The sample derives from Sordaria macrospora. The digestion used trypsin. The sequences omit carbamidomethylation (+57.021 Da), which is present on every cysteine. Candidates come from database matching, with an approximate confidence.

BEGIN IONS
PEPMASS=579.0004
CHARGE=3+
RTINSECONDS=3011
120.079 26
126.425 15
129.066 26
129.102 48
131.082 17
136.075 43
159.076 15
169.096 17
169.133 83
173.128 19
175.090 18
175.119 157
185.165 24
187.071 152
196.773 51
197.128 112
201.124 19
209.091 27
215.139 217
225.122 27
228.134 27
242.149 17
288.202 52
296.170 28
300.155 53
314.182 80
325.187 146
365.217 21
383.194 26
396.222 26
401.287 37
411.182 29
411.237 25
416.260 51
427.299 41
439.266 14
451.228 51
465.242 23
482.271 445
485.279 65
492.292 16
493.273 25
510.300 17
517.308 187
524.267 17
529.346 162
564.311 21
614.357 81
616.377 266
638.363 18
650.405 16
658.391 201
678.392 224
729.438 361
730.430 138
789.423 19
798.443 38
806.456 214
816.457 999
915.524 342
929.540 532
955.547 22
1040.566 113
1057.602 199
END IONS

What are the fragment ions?
SA-28 internal = 131.08 | SA internal = 159.08 | AP internal = 169.10 | PV-28 internal = 169.13 | IS-28 internal = 173.13 | y1 = 175.12 | PV internal = 197.13 | IS internal = 201.12 | VQ internal = 228.13 | QI internal = 242.15 | y2 = 288.20 | b3-18 = 296.17 | b3 = 314.18 | PVQ internal = 325.19 | y6^2 = 365.22 | APVQ internal = 396.22 | y3 = 401.29 | b4 = 411.24 | b5-17 = 465.24 | b5 = 482.27 | PAPVQ internal = 493.27 | y4 = 529.35 | y5 = 658.39 | b7 = 678.39 | y6 = 729.44 | b8-17 = 789.42 | y7-18 = 798.44 | b8 = 806.46 | y7 = 816.46 | y8 = 929.54 | y9-17 = 1040.57 | y9 = 1057.60

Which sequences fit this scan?
* NKAPAPVQISAEQLLR	near certain
Likely also present: EIGEIVTAVAR (2+, m/z 579.33): b3 = 300.16 | y4 = 416.26 | y5 = 517.31 | y6 = 616.38 | y9 = 915.52